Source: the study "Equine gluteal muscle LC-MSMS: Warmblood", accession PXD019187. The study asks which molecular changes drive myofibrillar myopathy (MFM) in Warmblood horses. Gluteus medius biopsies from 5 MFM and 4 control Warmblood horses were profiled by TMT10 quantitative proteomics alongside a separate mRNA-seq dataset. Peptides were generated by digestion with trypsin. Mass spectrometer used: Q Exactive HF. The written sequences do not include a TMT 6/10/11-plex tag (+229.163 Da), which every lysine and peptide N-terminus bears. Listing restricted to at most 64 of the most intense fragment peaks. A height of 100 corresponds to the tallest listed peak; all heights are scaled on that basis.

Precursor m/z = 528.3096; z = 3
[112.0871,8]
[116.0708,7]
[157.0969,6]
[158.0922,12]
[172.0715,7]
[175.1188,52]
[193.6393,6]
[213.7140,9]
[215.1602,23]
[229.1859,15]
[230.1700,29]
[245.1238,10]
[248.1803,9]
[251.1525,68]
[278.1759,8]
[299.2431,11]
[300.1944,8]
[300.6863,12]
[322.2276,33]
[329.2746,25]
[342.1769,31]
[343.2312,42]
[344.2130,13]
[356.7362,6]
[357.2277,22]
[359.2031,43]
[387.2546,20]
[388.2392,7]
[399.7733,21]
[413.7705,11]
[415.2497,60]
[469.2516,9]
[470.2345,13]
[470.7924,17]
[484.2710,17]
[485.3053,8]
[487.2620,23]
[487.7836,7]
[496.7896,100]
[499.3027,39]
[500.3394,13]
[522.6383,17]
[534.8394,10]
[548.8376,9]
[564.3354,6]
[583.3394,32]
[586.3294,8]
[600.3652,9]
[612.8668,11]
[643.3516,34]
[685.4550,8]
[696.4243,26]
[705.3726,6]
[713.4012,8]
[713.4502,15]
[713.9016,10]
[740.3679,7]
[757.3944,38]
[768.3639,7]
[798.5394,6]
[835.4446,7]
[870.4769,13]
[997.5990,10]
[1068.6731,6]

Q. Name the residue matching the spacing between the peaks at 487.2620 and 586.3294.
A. Peak-to-peak difference 99.0674; matches valine (V), residue mass 99.0684.

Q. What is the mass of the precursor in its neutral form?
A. Computed: 1581.907 Da. Method: (m/z − 1.00728) × 3.

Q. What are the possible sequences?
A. RDVLLNGVQPSR, probability 99%

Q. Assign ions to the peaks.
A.
- b2(2+), 251.1525
- y1, 175.1188
- y3, 359.2031
- b7(2+), 499.3027
- y7, 757.3944
- y6, 643.3516
- b3-NH3, 583.3394
- y3-NH3, 342.1769
- whole tag, 230.1700
- b4-NH3, 696.4243
- y4, 487.2620
- b4(2+), 357.2277
- b2-NH3, 484.2710
- b6(2+), 470.7924
- prec-NH3(3+), 522.6383
- b4, 713.4502
- y8, 870.4769
- y4-NH3, 470.2345
- b3(2+), 300.6863
- y1-NH3, 158.0922
- b9(2+), 612.8668
- b5(2+), 413.7705
- b7, 997.5990
- y2-NH3, 245.1238
- b8(2+), 548.8376
- y4-H2O, 469.2516
- b3, 600.3652
- a4, 685.4550
- imm. R-NH3, 112.0871
- y5, 586.3294
- y7-NH3, 740.3679
- int(NG), 172.0715
- b1(2+), 193.6393
- int(GV), 157.0969

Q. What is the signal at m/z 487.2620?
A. At m/z 487.2620: y4, corresponding to the last 4 residues (QPSR), charge 1+.

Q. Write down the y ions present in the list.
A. y1, y3, y4, y5, y6, y7 and y8.